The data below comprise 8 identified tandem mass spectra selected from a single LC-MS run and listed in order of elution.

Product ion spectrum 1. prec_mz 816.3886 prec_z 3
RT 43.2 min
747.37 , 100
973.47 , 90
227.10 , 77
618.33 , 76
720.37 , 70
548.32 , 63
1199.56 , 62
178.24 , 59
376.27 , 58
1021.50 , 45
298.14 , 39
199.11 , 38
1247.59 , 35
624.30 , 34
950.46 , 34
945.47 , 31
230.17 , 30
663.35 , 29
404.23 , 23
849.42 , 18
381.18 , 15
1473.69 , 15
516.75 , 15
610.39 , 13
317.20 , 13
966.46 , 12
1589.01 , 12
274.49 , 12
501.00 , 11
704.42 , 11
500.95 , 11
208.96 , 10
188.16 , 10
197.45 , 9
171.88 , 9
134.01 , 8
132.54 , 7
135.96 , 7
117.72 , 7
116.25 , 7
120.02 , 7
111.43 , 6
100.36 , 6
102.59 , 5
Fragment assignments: 747.37 -> b5, 973.47 -> b7, 227.10 -> int EP, 618.33 -> b4, 720.37 -> y5, 548.32 -> y3, 1199.56 -> b9, 376.27 -> y1, 1021.50 -> y8, 298.14 -> int PEA, 199.11 -> int EP-CO, 1247.59 -> y10, 624.30 -> y10 2+, 950.46 -> y7, 945.47 -> a7, 230.17 -> cleaved tag, 663.35 -> y4, 404.23 -> b2, 849.42 -> y6, 1473.69 -> y12, 317.20 -> b1
Peptide: [+229.1629]-SSVDEPEPEPEATEGDGDK[+229.1629] at M+1 (99%)
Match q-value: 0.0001

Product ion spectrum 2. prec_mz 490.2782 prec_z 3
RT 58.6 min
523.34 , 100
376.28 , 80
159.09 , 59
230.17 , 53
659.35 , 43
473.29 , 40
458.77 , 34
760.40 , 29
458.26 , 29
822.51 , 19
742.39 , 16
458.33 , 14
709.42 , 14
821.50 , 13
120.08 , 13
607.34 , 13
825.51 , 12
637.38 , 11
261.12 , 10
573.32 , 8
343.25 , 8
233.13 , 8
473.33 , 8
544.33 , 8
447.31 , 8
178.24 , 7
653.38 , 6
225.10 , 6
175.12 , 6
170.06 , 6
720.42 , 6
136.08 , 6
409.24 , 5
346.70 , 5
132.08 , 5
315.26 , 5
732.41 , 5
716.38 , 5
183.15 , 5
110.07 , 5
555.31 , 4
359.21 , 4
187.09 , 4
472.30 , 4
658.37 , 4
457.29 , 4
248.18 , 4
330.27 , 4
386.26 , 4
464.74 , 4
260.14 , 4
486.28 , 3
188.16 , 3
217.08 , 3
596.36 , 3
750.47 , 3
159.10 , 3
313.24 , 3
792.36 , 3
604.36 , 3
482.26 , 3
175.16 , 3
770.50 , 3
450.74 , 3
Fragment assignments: 523.34 -> y2, 376.28 -> y1, 159.09 -> Imm-W, 230.17 -> cleaved tag, 659.35 -> b4, 473.29 -> b2, 760.40 -> b5, 742.39 -> b5-H2O, 709.42 -> y3, 120.08 -> Imm-F, 544.33 -> b3, 346.70 -> y3-NH3 2+, 732.41 -> a5, 330.27 -> a1, 464.74 -> b6-H2O 2+, 217.08 -> int DT
Peptide: K[+229.1629]DADTWFK[+229.1629] (90%)
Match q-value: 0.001

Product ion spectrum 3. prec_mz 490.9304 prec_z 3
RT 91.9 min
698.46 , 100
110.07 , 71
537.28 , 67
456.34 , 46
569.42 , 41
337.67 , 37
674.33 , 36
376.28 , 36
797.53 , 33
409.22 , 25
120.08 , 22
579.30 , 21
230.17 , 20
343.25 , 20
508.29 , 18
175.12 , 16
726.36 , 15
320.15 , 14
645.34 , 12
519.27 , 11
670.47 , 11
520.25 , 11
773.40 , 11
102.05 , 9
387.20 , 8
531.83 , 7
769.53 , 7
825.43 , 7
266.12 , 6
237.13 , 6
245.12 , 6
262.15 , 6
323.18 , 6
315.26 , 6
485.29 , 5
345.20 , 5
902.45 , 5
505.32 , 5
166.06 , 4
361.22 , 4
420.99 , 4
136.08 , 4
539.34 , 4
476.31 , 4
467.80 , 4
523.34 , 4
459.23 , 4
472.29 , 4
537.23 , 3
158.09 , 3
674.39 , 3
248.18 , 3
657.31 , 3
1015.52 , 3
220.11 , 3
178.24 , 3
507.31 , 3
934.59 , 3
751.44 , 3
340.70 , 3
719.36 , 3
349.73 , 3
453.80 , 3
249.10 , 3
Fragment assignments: 110.07 -> Imm-H, 120.08 -> Imm-F, 579.30 -> b3, 230.17 -> cleaved tag, 508.29 -> y4, 175.12 -> y1, 726.36 -> b4, 645.34 -> y5, 825.43 -> b5, 245.12 -> y2-NH3, 262.15 -> y2, 323.18 -> y5 2+, 345.20 -> b1, 361.22 -> y3, 136.08 -> Imm-Y, 158.09 -> y1-NH3
Peptide: [+229.1629]-DYAFVHFVSR at M+1 (99%)
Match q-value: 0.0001

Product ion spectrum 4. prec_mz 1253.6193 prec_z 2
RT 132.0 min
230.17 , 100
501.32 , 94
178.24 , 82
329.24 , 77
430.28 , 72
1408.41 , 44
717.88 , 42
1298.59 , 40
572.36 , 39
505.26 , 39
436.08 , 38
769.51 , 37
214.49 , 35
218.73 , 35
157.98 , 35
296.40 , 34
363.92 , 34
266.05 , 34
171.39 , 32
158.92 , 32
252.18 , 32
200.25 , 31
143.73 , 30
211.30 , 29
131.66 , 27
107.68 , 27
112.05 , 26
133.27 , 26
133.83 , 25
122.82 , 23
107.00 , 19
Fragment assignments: 230.17 -> cleaved tag, 501.32 -> b3, 329.24 -> b1, 430.28 -> b2, 572.36 -> b4, 505.26 -> y4
Peptide: [+229.1629]-VTAAC[+57.0215]TYEGDNTVLYLQMAR at M+1 (90%)
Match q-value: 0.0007

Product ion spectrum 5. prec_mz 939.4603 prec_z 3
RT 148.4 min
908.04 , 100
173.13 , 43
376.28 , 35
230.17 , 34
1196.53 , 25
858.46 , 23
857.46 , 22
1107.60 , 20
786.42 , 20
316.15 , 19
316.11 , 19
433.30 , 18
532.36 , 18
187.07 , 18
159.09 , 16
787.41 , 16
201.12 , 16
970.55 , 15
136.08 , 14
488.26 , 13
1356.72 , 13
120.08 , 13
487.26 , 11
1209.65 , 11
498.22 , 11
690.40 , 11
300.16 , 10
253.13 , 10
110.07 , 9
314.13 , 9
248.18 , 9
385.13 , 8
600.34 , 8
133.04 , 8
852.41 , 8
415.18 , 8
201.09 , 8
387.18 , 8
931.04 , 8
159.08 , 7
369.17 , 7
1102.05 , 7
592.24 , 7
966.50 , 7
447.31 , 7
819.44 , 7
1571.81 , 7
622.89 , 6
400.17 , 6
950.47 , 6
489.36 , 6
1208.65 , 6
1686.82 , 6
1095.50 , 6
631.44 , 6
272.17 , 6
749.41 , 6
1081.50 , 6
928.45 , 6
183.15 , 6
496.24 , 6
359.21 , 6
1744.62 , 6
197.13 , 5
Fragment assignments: 173.13 -> a2, 858.46 -> y7 isotope, 857.46 -> y7, 1107.60 -> y9, 786.42 -> y6, 316.15 -> b3, 316.11 -> int DAE, 159.09 -> Imm-W, 201.12 -> b2, 970.55 -> y8, 120.08 -> Imm-F, 487.26 -> y4, 498.22 -> b5-H2O, 300.16 -> int IDA, 110.07 -> Imm-H, 600.34 -> y5, 133.04 -> Imm-C(cam), 415.18 -> int DAEV, 387.18 -> b4, 369.17 -> b4-H2O, 1208.65 -> y10, 272.17 -> y2
Peptide: SIDAEVVAC[+57.0215]SVDSQFTHLAWINTPR (90%)
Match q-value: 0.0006

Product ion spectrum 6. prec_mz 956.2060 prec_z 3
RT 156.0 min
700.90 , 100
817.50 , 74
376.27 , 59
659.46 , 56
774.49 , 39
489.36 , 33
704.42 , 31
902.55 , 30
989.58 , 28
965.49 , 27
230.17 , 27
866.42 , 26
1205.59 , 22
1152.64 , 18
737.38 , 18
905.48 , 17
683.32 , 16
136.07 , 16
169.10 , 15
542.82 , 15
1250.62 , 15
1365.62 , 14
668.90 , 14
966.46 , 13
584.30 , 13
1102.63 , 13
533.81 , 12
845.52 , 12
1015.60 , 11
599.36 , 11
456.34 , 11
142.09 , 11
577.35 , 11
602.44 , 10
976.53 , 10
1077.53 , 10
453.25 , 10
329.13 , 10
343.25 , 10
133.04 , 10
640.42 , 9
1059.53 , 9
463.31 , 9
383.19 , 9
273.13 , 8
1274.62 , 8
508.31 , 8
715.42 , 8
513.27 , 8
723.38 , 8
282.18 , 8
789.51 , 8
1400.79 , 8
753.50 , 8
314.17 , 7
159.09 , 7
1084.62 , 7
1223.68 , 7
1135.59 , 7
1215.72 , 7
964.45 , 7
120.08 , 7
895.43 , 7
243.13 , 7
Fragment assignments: 817.50 -> b5, 376.27 -> y1, 659.46 -> y4, 774.49 -> y5, 489.36 -> y2, 704.42 -> b4, 902.55 -> y7, 989.58 -> y8, 230.17 -> cleaved tag, 1152.64 -> y9, 136.07 -> Imm-Y, 584.30 -> int PTSINA, 1102.63 -> b8, 845.52 -> y6, 1015.60 -> b7, 456.34 -> b2, 602.44 -> y3, 976.53 -> y17 2+, 343.25 -> b1, 640.42 -> b4-CH4SO, 513.27 -> int PTSIN, 789.51 -> a5, 1400.79 -> b11, 753.50 -> b5-CH4SO, 314.17 -> int AIE, 1084.62 -> b8-H2O, 1223.68 -> y10, 1215.72 -> b9, 243.13 -> int IE
Peptide: [+229.1629]-IITM[+15.9949]LPTSINAIEAYSGAN[+0.9840]GILK[+229.1629] at M+1 (90%)

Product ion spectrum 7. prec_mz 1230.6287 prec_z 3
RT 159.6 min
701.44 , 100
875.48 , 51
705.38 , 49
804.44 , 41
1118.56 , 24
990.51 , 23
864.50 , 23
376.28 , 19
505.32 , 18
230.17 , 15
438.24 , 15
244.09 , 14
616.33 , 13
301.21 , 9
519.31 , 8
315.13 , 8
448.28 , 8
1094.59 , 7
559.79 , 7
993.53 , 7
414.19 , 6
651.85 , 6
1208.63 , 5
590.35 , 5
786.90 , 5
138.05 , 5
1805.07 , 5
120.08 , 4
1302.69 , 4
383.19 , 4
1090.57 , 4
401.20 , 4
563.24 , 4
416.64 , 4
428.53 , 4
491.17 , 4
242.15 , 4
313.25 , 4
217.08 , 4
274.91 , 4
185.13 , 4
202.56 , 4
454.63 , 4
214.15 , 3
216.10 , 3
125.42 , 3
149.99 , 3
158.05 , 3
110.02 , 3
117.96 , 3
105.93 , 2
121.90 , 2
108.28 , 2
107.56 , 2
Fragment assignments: 701.44 -> y4, 875.48 -> b7, 705.38 -> b5, 804.44 -> b6, 1118.56 -> b9, 990.51 -> b8, 864.50 -> y5, 376.28 -> y1, 505.32 -> y2, 230.17 -> cleaved tag, 244.09 -> int N[+0.9840]Q, 301.21 -> b1, 519.31 -> b3, 315.13 -> int AN[+0.9840]Q, 448.28 -> b2, 1094.59 -> y7, 993.53 -> y6, 414.19 -> int VAN[+0.9840]Q, 1208.63 -> y8, 590.35 -> b4, 120.08 -> Imm-F, 1302.69 -> b11, 1090.57 -> a9, 401.20 -> int LATD, 242.15 -> int QL, 217.08 -> int TD, 185.13 -> int LA, 214.15 -> int QL-CO, 216.10 -> int NT
Peptide: [+229.1629]-AFAADVAN[+0.9840]QLATDAVQIFGGSGFNTEYPVEK[+229.1629] (99%)
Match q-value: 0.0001

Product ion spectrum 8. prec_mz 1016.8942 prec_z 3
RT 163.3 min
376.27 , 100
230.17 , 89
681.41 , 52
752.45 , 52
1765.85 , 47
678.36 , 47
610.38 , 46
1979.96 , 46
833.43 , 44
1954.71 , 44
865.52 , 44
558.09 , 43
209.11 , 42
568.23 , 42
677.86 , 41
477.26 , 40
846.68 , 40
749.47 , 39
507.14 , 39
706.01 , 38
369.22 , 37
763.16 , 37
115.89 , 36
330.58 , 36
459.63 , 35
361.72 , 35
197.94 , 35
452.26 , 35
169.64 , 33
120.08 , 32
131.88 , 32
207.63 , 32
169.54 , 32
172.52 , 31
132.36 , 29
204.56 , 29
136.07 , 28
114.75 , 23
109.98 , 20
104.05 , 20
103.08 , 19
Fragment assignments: 376.27 -> y1, 230.17 -> cleaved tag, 681.41 -> y4, 752.45 -> y5, 678.36 -> b11 2+ isotope, 610.38 -> y3, 833.43 -> b14 2+, 865.52 -> y6, 677.86 -> b11 2+, 477.26 -> b7 2+, 120.08 -> Imm-F
Peptide: [+229.1629]-GIHSTIDATQTPDVVFASILAAFSK[+229.1629] at M+1 (85%)
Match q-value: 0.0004

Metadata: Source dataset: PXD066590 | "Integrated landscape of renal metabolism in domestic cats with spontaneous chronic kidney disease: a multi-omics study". Organism: Felis catus. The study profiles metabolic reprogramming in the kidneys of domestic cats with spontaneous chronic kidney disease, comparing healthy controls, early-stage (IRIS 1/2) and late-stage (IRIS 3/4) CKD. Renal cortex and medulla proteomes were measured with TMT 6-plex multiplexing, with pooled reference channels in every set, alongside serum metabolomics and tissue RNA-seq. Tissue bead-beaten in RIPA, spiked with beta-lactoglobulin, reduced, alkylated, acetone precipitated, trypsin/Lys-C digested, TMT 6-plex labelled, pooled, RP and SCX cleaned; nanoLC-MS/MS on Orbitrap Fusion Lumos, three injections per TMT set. Conditions of this sample: material: kidney cortex. The sample was digested using trypsin. Source instrument: Orbitrap Fusion Lumos.